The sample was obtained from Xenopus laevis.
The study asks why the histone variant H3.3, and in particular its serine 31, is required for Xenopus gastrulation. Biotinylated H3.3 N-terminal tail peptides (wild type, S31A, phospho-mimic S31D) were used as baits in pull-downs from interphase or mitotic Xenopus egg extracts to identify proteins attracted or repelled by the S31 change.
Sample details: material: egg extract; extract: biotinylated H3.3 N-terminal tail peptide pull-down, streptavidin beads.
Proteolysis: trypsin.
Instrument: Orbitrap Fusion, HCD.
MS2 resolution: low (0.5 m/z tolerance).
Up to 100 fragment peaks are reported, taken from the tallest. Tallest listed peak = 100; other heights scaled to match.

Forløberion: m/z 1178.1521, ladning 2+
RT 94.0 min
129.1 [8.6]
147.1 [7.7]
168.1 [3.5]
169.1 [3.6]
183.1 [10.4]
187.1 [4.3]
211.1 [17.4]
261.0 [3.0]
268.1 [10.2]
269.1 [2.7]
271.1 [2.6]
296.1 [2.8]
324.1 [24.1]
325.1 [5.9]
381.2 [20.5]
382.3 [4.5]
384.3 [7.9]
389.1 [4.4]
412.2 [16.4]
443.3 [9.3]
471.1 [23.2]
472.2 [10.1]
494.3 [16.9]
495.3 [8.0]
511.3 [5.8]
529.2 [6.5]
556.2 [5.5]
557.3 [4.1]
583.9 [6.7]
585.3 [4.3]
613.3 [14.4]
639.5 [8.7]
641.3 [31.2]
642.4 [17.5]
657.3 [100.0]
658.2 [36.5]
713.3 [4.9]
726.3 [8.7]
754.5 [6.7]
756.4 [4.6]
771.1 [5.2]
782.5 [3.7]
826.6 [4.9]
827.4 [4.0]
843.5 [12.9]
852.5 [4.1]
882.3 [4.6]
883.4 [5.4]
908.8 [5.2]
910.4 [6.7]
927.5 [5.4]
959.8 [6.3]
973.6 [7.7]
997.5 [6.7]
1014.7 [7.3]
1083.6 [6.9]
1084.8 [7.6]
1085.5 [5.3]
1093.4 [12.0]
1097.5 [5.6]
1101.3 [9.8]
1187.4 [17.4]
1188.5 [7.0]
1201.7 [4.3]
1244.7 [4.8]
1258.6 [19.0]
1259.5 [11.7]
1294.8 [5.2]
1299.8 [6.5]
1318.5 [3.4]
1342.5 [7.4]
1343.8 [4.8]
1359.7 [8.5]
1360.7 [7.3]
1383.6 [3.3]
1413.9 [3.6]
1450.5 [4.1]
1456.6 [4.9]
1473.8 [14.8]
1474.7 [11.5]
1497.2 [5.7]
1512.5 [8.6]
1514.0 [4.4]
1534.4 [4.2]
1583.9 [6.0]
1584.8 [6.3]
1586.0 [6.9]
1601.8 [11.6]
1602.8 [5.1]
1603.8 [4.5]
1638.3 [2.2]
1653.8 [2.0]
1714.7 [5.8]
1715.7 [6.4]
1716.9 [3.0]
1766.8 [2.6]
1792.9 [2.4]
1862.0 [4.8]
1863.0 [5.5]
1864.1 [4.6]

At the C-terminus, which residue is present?
That is lysine (K).

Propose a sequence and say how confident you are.
GIPLLFLQNTASQESVPTNVVK
Estimated confidence: high
Close rivals: none

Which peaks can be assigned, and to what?
y6 (657.3); y6 13C (658.2); b6 (641.3); b4 (381.2); y12 (1258.6); y11 (1187.4); b5 (494.3); y14 (1473.8); a6 (613.3); y8 (843.5); y20(2+) (1093.4); y12 13C (1259.5); y15 (1601.8); y14 13C (1474.7); b3 (268.1); y1-H2O (129.1); y13 (1359.7); y1 (147.1); y13 13C (1360.7); y11 13C (1188.5); y10-NH3 (1083.6); b7 (754.5); y15-H2O (1583.9); b10 (1097.5); y17 13C (1863.0); y15 13C (1602.8); y14-NH3 (1456.6); y17 (1862.0); y7 (756.4); b4 13C (382.3); b13 (1383.6)

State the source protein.
methylcrotonoyl-CoA carboxylase (LOC108714206, A0A8J1MYD4), residues 399 to 420; the same sequence is also encoded elsewhere (other genes: 1).

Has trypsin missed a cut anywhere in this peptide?
None were missed.

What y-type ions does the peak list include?
y1, y6, y7, y8, y11, y12, y13, y14, y15, y17 and y20.

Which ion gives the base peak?
m/z 657.3 = y6; the last 6 residues (PTNVVK), charge 1+.